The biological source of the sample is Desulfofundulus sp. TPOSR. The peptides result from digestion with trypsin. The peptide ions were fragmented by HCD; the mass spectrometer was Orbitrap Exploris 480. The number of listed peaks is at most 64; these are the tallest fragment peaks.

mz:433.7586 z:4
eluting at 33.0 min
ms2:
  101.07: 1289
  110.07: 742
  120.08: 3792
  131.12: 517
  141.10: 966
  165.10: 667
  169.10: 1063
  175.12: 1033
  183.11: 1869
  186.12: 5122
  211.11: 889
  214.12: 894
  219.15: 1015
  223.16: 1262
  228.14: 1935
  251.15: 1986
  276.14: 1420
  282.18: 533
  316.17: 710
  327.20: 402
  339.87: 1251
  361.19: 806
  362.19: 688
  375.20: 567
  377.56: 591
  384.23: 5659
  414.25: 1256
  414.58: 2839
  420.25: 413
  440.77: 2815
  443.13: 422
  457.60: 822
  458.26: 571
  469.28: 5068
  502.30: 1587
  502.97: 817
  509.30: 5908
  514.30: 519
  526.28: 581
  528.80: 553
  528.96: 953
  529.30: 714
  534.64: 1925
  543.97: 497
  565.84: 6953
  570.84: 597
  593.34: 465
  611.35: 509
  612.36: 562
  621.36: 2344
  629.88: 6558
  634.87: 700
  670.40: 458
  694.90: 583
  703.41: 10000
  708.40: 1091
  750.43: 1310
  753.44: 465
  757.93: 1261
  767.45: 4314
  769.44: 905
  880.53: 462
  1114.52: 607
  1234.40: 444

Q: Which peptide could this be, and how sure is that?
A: LNVFQIHLPPLRER - 99%

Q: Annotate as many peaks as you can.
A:
  703.41 y11++
  565.84 y9++
  629.88 y10++
  509.30 y8++
  384.23 y6++
  186.12 internal-NV-CO
  469.28 y11+++
  767.45 y6
  120.08 imm. F
  440.77 y7++
  621.36 y10-NH3++
  251.15 internal-IH
  228.14 b2
  502.30 y12+++
  276.14 internal-FQ
  750.43 y6-NH3
  101.07 imm. Q
  223.16 internal-IH-CO
  339.87 y8+++
  175.12 y1
  214.12 internal-NV
  211.11 b2-NH3
  110.07 imm. H
  377.56 y9+++
  694.90 y11-NH3++
  526.28 internal-FQIH
  375.20 internal-VFQ
  593.34 internal-PPLRE
  880.53 y7
  670.40 y5
  420.25 y10+++

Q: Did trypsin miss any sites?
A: Total missed: 1 (after R12).